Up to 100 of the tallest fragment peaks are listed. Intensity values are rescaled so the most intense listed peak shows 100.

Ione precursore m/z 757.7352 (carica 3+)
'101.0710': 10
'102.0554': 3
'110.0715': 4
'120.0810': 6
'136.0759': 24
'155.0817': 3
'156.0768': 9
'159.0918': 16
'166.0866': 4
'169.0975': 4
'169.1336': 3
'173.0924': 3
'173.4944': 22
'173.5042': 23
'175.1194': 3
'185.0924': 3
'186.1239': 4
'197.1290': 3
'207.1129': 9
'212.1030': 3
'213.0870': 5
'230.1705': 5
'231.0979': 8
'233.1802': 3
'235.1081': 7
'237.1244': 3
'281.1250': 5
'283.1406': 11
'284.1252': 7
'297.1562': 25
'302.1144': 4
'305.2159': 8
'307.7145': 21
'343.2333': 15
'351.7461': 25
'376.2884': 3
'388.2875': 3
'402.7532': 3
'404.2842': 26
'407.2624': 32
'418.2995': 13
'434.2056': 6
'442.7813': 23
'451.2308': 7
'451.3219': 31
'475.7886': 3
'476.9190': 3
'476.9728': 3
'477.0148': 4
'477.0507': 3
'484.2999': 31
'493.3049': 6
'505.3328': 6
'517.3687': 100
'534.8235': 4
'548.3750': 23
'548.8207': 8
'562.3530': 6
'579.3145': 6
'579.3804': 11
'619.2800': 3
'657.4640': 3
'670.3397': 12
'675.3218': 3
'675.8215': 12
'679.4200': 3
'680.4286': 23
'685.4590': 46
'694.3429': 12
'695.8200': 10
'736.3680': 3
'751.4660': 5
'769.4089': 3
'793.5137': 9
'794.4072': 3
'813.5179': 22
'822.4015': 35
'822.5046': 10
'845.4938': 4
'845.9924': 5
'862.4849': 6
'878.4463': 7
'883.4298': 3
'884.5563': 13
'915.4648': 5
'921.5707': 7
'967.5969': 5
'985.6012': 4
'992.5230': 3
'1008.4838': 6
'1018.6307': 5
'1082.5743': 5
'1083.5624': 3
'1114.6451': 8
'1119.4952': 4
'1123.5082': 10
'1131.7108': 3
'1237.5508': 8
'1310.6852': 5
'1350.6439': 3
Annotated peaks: 101.07: imm(Q); 159.09: imm(W); 305.22: cleaved tag; 418.30: b1; 451.32: y1; 562.35: y2-NH3; 579.38: y2; 680.43: y3; 793.51: y4; 794.41: a4; 822.40: b4; 921.57: y6; 1008.48: b5; 1123.51: b6; 1237.55: b7; 1350.64: b8
Best candidate: (tmtpro)-IC(cam)DQ(deam)WDNLGALTQK(tmtpro)
Probability: 0.30
Also possible: anything else (prob. 0.70)

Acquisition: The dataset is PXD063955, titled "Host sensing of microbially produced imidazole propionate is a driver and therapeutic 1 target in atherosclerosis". organism=Mus musculus. For digestion, trypsin was used. The fragmentation method was HCD, and the measurements were made on Orbitrap Fusion.